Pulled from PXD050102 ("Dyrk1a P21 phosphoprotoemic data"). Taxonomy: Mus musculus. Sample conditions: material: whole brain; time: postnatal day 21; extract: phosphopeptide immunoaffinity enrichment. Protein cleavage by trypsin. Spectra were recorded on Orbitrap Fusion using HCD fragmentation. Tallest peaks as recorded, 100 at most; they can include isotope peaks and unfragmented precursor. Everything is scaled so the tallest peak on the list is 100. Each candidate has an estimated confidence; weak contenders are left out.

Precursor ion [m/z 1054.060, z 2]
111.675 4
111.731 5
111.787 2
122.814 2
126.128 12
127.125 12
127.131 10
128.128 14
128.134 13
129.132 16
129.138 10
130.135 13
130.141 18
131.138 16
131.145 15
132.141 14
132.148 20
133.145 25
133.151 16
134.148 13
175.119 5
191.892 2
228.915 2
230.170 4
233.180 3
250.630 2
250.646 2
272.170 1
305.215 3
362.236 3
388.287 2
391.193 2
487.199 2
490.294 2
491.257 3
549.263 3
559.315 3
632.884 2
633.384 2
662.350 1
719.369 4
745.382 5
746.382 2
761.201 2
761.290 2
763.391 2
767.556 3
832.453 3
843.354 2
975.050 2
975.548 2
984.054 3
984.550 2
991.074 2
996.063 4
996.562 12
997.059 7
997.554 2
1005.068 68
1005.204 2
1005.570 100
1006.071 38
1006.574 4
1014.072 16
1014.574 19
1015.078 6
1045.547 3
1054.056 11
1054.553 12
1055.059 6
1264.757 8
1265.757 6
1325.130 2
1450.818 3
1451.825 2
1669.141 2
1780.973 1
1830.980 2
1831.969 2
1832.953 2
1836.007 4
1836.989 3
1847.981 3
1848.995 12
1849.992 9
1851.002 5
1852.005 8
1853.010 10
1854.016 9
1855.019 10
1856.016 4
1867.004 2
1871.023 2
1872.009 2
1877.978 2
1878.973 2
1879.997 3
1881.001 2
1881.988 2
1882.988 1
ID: (+304.21)-GQS(+79.97)ADK(+304.21)LGLGTSER 99%
Modifications: a TMTpro tag on the N-terminus, phosphorylation on S3 and a TMTpro tag on K6
Elemental formula: C73[13C]14H150N21[15N]4O32P
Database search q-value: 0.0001
From protein: Microtubule-associated serine/threonine-protein kinase 3 (Mast3, Q3U214)
Location: 1235-1248
Residues whose order the peaks leave open: A4-D5, G10-T11, S12-E13
Peaks accounted for:
tag reporter	126.13
tag reporter	127.13
tag reporter	127.13
tag reporter	128.13
tag reporter	128.13
tag reporter	129.13
tag reporter	129.14
tag reporter	130.14
tag reporter	130.14
tag reporter	131.14
tag reporter	131.15
tag reporter	132.14
tag reporter	132.15
tag reporter	133.15
tag reporter	133.15
tag reporter	134.15
y1	175.12
tag ion	305.22
b1	362.24
y3	391.19
b2	490.29
y5	549.26
b3-98	559.32
y9^2	632.88
y9^2 M+1	633.38
y6	662.35
y7	719.37
b5-98	745.38
b5-98 M+1	746.38
y8	832.45
b5	843.35
parent-98^2	1005.07
parent-98^2 M+1	1005.57
parent-98^2 M+2	1006.07
parent-98^2 M+3	1006.57
parent-17^2	1045.55
parent^2	1054.06
parent^2 M+1	1054.55
parent^2 M+2	1055.06
y9	1264.76
y9 M+1	1265.76
y11	1450.82
y11 M+1	1451.83